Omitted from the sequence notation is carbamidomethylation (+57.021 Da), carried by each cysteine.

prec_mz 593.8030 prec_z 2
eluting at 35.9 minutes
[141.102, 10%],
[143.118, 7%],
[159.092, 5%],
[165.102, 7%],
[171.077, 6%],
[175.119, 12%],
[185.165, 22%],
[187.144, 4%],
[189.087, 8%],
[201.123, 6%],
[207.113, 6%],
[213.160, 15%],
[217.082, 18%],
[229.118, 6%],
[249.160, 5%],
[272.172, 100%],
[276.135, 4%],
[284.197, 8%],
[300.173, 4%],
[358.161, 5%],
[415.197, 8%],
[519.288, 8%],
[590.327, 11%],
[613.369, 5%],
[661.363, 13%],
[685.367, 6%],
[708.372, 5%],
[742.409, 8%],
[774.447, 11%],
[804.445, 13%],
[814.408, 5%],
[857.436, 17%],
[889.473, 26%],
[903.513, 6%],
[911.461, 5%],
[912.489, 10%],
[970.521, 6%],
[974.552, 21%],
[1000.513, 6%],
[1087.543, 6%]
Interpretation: TDIDELIDPR, 99%
Mods: none | Chemical formula: C50H83N13O20 | Monoisotopic mass: 1185.5877 Da | Mass error: +3.1 ppm | Share of listed intensity explained: 39% | Bonds covered: 6 of 9 | Order not fixed by the main ion series: T1-D2, L6-D8
Assignments: y1+ (175.119), a2+ (189.087), b2+ (217.082), y2+ (272.172), int. IDE (358.161), y5+ (613.369), y6+ (742.409), y7+ (857.436), y8+ (970.521)
Another precursor seems to contribute: IVAVSDITGAIK, 2+, precursor 593.86. Ions: b2+ (213.160), b3+ (284.197), y8+ (804.445), y9+ (903.513), y10+ (974.552)

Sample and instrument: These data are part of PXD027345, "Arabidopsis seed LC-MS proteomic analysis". Origin (species): Arabidopsis thaliana. Conditions of this sample: strain: Columbia-0; material: germinating seeds; genotype: wild type; extract: total protein, chloroform/methanol precipitation, tryptic digest. Enzyme used for proteolysis: trypsin. Spectra were recorded on Q Exactive HF using HCD fragmentation.